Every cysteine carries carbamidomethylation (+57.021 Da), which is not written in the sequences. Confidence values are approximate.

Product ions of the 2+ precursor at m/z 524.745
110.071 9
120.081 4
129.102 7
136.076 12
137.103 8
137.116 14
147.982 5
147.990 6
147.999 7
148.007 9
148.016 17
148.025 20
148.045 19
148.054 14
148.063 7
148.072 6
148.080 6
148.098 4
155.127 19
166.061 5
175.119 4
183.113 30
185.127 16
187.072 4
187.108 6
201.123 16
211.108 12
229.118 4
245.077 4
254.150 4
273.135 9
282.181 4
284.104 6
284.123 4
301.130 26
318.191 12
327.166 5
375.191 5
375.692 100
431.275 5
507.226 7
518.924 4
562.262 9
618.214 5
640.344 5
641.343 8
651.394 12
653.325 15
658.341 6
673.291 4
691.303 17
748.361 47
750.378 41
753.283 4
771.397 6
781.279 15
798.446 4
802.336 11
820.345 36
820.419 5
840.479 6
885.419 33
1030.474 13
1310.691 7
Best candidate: YHSDDYIK[Label:13C(6)15N(2)], 0.99
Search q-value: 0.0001 | Measured neutral mass: 1047.475 Da | Stretches of unproven order: S3-D5
Annotation:
* 110.07 = H immonium
* 136.08 = Y immonium
* 137.12 = y1-H2O
* 155.13 = y1
* 273.14 = a2
* 301.13 = b2
* 431.28 = y3
* 618.21 = b5
* 748.36 = y6
* 753.28 = a6
* 781.28 = b6
* 885.42 = y7

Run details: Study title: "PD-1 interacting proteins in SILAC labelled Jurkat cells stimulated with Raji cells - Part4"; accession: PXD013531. The origin of the sample is Homo sapiens. Sample conditions: strain: Jurkat T cells with heavy-labelled Raji B cells; material: PD-1-OST affinity-purified complexes from cell lysate; extract: Strep-Tactin affinity purification. Peptides were produced with trypsin as the protease. MS used: Orbitrap Fusion Lumos. Peaks come from MaxQuant's processed lists, in which most multiply charged fragments are given as 1+.